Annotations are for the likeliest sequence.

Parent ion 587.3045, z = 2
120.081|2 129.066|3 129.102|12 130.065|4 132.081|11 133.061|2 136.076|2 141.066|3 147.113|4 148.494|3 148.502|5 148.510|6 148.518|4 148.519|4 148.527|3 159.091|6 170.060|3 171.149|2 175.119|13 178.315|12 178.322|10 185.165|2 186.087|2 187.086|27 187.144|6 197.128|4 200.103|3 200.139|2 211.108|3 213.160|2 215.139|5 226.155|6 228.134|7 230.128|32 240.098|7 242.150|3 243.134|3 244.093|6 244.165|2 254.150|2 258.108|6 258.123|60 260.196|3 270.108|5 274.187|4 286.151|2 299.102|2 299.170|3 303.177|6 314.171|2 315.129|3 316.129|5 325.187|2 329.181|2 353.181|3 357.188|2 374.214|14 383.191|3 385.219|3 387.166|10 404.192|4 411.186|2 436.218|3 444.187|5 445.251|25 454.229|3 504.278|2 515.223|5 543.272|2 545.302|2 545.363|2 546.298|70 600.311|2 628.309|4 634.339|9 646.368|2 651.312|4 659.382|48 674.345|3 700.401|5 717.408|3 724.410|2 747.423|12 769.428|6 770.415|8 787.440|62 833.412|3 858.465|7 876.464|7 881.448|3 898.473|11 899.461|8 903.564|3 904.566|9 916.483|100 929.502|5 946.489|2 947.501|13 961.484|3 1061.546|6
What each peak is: 175.12 y1 +R, 303.18 y2 +Q, 374.21 y3 +A, 445.25 y4 +A, 546.30 y5 +T, 659.38 y6 +L, 787.44 y7 +Q, 916.48 y8 +E, 258.12 b2 +AW, 387.17 b3 +E, 515.22 b4 +Q, 628.31 b5 +L, 286.15 y2-NH3, 357.19 y3-NH3, 769.43 y7-H2O, 770.42 y7-NH3, 385.22 y7-H2O²⁺, 898.47 y8-H2O, 899.46 y8-NH3, 543.27 y9-NH3²⁺, 230.13 a2, 600.31 a5, 187.14 int LT-CO, 197.13 int LT-H2O, 200.10 int AQ, 215.14 int LT, 240.10 int EQ-H2O, 242.15 int QL, 258.11 int EQ, 316.13 int WE, 444.19 int WEQ, 159.09 Imm-W
Leading candidate: AWEQLTAAQR
Est. probability: 99%
Competing matches: none
Modified residues: none
Elemental formula: C51H80N16O16
Error: +0.5 ppm
Explained intensity: 64%
Cleavages seen: 8 of 9
Neutral mass: 1172.594 Da

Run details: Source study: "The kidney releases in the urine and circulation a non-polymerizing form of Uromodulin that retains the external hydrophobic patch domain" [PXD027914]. Recorded for this sample: organism: Homo sapiens; method: Orbitrap Fusion Lumos, trypsin digest, EThcD. Digested with trypsin. The method of fragmentation was HCD.